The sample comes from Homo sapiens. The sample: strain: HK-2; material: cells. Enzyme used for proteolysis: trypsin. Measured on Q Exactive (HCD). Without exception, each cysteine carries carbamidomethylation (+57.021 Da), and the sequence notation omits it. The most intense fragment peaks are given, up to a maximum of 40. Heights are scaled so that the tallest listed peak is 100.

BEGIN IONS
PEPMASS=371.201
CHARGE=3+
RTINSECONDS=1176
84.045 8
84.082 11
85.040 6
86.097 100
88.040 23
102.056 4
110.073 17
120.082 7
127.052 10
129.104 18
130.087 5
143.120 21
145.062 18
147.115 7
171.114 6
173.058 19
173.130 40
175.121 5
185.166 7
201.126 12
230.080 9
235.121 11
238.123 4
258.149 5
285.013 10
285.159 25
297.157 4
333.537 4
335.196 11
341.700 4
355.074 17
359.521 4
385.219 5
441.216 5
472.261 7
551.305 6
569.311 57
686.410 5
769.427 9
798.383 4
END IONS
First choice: DGGLSIPHSTK
Reliability: firm
Elemental formula: C47H78N14O17
From protein: Large ribosomal subunit protein uL18 (RPL5, P46777)
Precursor neutral mass: 1110.581 Da
Peptide ends: one end was not made by the enzyme
Order not fixed by the main ion series: D1-G2, S9-T10
Marked peaks:
84.082	Imm-K-NH3
86.097	Imm-L/I
88.040	a(1)+
110.073	Imm-H
129.104	y(1)-H2O+
130.087	y(1)-NH3+
143.120	internal GL-CO
145.062	a(2)+
147.115	y(1)+
171.114	internal GL
173.058	b(2)+
173.130	internal LS-CO
201.126	internal LS
230.080	b(3)+
235.121	internal PH
258.149	internal GLS
285.159	y(5)++
335.196	y(3)+
341.700	y(6)++
385.219	y(7)++
472.261	y(4)+
551.305	y(5)-H2O+
569.311	y(5)+
769.427	y(7)+